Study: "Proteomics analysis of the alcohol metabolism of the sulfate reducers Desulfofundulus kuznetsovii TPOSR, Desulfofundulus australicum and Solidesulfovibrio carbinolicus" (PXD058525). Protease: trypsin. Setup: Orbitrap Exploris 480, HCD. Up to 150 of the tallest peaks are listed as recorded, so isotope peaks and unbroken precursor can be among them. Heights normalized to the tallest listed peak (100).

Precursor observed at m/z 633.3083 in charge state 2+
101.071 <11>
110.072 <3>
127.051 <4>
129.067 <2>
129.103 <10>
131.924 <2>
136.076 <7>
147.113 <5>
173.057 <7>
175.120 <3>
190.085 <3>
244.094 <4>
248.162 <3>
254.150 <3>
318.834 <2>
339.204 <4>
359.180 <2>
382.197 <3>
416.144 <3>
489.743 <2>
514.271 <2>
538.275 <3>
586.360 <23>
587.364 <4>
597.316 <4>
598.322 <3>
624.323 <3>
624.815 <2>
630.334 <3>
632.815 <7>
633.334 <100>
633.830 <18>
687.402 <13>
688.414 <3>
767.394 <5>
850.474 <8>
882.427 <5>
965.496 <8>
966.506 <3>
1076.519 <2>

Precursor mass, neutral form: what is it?
The calculation (m/z − 1.00728) × 2 returns 1264.602 Da.

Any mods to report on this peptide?
No modifications to list.

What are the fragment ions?
| m/z | ion |
|---|---|
| 101.071 | Imm-Q |
| 129.103 | y1-H2O |
| 136.076 | Imm-Y |
| 147.113 | y1 |
| 173.057 | b2 |
| 244.094 | int. DQ |
| 248.162 | y2 |
| 339.204 | int. PQL |
| 416.144 | b4 |
| 538.275 | y9-H2O²⁺ |
| 586.360 | y5 |
| 587.364 | y5 M+1 |
| 687.402 | y6 |
| 850.474 | y7 |
| 965.496 | y8 |
| 966.506 | y8 M+1 |
| 1076.519 | y9-NH3 |

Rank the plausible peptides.
GDQDYTPQLTK, probability 0.99

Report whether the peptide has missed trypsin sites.
Missed cleavages: none.

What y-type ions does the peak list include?
y1, y2, y5, y6, y7 and y8.